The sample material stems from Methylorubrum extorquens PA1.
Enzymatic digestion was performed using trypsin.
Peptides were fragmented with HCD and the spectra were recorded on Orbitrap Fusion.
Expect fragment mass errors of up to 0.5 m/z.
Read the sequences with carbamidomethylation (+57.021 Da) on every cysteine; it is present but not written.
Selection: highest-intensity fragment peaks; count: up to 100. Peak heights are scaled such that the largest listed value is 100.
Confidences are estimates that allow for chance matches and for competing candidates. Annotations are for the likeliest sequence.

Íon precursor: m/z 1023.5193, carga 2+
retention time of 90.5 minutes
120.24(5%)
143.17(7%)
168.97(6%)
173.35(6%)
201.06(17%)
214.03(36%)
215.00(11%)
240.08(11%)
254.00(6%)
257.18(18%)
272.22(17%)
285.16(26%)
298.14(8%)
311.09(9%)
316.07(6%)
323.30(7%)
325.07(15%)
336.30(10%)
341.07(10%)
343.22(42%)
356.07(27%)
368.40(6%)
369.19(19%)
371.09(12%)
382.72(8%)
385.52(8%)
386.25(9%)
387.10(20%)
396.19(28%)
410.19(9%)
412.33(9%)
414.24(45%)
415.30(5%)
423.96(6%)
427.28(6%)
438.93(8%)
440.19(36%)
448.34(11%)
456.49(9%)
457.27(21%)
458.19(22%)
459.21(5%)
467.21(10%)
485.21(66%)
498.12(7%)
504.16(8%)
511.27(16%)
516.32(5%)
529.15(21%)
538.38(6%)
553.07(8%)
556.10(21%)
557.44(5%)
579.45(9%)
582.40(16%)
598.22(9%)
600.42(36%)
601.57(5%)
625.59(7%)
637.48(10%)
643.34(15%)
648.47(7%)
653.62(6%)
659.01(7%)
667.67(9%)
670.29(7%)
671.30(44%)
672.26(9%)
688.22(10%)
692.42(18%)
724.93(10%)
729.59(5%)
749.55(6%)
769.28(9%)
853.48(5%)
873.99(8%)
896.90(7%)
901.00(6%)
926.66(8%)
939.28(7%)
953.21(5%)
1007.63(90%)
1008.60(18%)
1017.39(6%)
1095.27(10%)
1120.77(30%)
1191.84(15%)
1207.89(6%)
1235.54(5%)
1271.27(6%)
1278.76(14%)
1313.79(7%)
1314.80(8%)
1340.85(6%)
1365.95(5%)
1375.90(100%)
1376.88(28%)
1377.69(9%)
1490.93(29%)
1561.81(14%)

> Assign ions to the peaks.
1375.90	y13
1007.63	y9
485.21	b6
414.24	b5
671.30	b8
214.03	b3
1120.77	y10
1490.93	y14
396.19	b5-H2O
1376.88	y13 isotope
285.16	b4
556.10	b7
457.27	a6
692.42	y6
257.18	a4
1008.60	y9 isotope
643.34	a8
1191.84	y11
1561.81	y15
1278.76	y12
448.34	y4
467.21	b6-H2O
579.45	y5
672.26	b8 isotope
386.25	a5
926.66	b11
143.17	b2
538.38	b7-H2O
120.24	Imm-F
415.30	b5 isotope

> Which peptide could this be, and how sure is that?
AAAAEAADPSALPAFLMTATR
Confidence: confident

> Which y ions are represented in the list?
y4, y5, y6, y9, y10, y11, y12, y13, y14 and y15.

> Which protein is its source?
DUF4167 domain-containing protein (TK0001_5238, A0A2N9AWV8), residues 349 to 369; it is shared, with other genes numbering 1.